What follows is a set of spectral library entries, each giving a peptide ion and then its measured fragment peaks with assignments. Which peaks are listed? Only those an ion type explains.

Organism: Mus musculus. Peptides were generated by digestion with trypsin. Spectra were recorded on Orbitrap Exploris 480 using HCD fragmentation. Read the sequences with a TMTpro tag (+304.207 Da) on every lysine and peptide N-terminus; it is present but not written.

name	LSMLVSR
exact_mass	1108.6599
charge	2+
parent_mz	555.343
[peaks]
157.110		44 [y1-H2O]
158.094		224 [y1-NH3]
175.120		999 [y1]
245.127		346 [y2-NH3]
262.153		163 [y2]
305.216		171 [cleaved tag]
332.166		218 [SML internal]
344.195		107 [y3-NH3]
361.222		102 [y3]
390.308		94 [a1]
418.302		286 [b1]
431.236		98 [SMLV internal]
474.308		67 [y4]
487.326		52 [b2-H2O]
505.335		311 [b2]
546.338		99 [prec-H2O^2]
588.323		62 [y5-NH3]
605.349		74 [y5]
608.382		111 [a3]
618.368		91 [b3-H2O]
636.377		787 [b3]
692.381		215 [y6]
721.466		78 [a4]
749.462		668 [b4]
820.536		52 [a5]
848.532		193 [b5]
Match probability: 0.99

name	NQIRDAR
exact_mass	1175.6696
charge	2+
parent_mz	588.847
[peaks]
158.094		145 [y1-NH3]
175.120		423 [y1]
229.132		74 [y2-NH3]
246.158		999 [y2]
305.216		176 [cleaved tag]
344.160		42 [y3-NH3]
361.186		98 [y3]
419.261		34 [b1]
466.272		49 [b5^2]
501.791		29 [b6^2]
547.321		81 [b2]
579.842		153 [prec-H2O^2]
580.335		470 [prec-NH3^2]
660.406		42 [b3]
799.483		42 [b4-NH3]
816.510		54 [b4]
914.513		89 [b5-NH3]
931.538		532 [b5]
Match probability: 0.98